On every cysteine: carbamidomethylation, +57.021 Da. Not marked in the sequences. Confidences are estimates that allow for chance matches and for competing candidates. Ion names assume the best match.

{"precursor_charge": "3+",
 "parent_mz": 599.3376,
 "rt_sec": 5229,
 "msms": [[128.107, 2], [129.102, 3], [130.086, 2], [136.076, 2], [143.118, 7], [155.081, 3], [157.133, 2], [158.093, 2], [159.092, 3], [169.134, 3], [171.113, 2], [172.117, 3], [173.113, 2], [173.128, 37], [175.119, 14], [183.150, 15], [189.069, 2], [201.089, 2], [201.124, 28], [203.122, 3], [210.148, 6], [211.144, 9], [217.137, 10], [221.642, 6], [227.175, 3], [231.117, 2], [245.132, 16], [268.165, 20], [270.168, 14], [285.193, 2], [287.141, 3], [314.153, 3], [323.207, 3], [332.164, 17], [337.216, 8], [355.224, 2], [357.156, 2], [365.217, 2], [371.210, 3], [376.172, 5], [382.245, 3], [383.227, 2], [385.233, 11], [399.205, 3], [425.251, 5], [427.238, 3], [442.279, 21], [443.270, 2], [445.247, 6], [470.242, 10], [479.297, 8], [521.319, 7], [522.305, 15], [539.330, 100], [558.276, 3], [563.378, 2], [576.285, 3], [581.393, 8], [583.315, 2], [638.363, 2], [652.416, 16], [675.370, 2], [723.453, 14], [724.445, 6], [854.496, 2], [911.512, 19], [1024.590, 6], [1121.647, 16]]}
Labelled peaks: int(LG-CO) (143.118); int(PG) (155.081); y1-NH3 (158.093); int(LG) (171.113); y3²⁺ (173.113); a2 (173.128); y1 (175.119); int(PL-CO) (183.150); int(GM) (189.069); b2 (201.124); int(MV-CO) (203.122); int(PL) (211.144); int(LM-CO) (217.137); y4²⁺ (221.642); int(MV) (231.117); int(LM) (245.132); int(PLG) (268.165); y5²⁺ (270.168); b3-H2O (314.153); b3 (332.164); int(IPPG) (365.217); int(MIM) (376.172); int(PLGM) (399.205); y4-NH3 (425.251); b4-H2O (427.238); y4 (442.279); b4 (445.247); int(PLGMA) (470.242); y5-NH3 (522.305); y5 (539.330); b5-H2O (558.276); b5 (576.285); y6 (652.416); y7 (723.453); y8 (854.496); y9 (911.512); y10 (1024.590); y11 (1121.647)
Ranking:
* SLMIMVPLGMAIPPGLR - 0.99
Modifications: none
Chemical formula: C81H142N20O19S3
Calculated monoisotopic mass: 1794.9922 Da
Precursor mass error: -0.7 ppm
Explained intensity: 81%
Backbone bonds with an ion: 14 of 16
Measured neutral mass: 1794.991 Da
Order not fixed by the main ion series: S1-L2, G15-L16

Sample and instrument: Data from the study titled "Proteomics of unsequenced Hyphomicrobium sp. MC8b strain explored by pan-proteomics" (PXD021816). The material is from Hyphomicrobium sp. MC8b. Experimental condition: strain: MC8b; material: cells; medium: mineral minimal medium; time: exponential phase; genome: PRJEB40967. Proteins were digested with trypsin. The mass spectrometer used for acquisition was Q Exactive HF.